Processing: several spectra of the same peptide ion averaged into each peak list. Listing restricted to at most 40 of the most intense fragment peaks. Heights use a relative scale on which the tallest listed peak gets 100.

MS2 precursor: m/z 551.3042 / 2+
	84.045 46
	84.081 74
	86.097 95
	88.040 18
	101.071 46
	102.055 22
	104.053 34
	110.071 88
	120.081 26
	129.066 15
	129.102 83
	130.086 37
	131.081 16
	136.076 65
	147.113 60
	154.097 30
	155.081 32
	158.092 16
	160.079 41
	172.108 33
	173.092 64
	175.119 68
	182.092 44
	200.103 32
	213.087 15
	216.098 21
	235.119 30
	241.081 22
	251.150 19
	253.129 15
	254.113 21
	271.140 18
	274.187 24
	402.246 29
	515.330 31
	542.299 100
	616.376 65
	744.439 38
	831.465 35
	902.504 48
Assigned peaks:
175.12 y1 +R
274.19 y2 +V
402.25 y3 +Q
515.33 y4 +L
616.38 y5 +T
744.44 y6 +Q
831.47 y7 +S
902.50 y8 +A
200.10 b2 +QA
271.14 b3 +A
158.09 y1-17
182.09 b2-18
253.13 b3-18
254.11 b3-17
101.07 a1
172.11 a2
542.30 precursor-18(2+)
216.10 int SQ
84.05 immonium Q-17
86.10 immonium L/I
Peptide: QAASQTLQVR (firm, 99%)
Mods: none; Calculated monoisotopic mass: 1100.5938 Da; Bonds covered: 8 of 9; Order taken from the database: Q1-A2

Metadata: The sample originates from Escherichia coli. Fragmentation: HCD.